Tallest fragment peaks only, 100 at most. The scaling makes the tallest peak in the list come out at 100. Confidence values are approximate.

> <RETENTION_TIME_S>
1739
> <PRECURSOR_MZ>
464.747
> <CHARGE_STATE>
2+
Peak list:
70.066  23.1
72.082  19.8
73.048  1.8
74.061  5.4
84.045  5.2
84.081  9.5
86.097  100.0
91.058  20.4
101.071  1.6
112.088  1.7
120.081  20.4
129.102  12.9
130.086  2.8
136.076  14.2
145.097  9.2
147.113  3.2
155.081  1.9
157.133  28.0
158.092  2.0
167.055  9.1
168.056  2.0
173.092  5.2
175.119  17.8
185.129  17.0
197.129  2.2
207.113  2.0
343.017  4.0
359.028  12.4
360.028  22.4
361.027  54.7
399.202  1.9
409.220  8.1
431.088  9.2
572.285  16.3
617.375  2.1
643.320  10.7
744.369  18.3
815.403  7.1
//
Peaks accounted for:
175.119,y1+ +R
409.220,y3+ +SF
572.285,y4+ +Y
643.320,y5+ +A
744.369,y6+ +T
815.403,y7+ +A
185.129,b2+ +LA
158.092,y1-NH3+
399.202,y7-H2O++
157.133,a2+
145.097,AT-CO internal
155.081,AT-H2O internal
173.092,AT internal
74.061,imm T
86.097,imm L/I
112.088,imm R-NH3
120.081,imm F
136.076,imm Y
Sequence: LATAYSFR
Confidence in the match: 0.99
Other contenders: none close
Modified residues: none
Elemental formula: C43H65N11O12
Theoretical neutral mass: 927.4814 Da
Intensity explained: 56%
Bond coverage: 6 of 7
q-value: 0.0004
Protein: Phosphatase 2A Regulatory Subunit A helical domain-containing protein (LMXM_18_0700, E9ARK4)
Protein positions: 517-524
Species: Leishmania mexicana
Observed mass: 927.479 Da
Order not fixed by the main ion series: S6-F7

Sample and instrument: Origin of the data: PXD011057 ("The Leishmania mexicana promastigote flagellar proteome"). The biological material was derived from Leishmania mexicana MHOM/GT/2001/U1103. Calcium shock and shearing, sucrose gradient centrifugation, 1% octylglucoside soluble/insoluble split; SDS-PAGE lanes cut into eight gel slices, TCEP/iodoacetamide, PNGase F deglycosylation, trypsin digestion, C18 desalting; Ultimate 3000 RSLCnano coupled to Q Exactive Orbitrap. Conditions of this sample: run type: fraction series; time: promastigote stage; material: deflagellated cell bodies; extract: detergent-soluble (1% octylglucoside supernatant); fraction: gel slice 3. Digestion enzyme: trypsin. Data were collected on Q Exactive.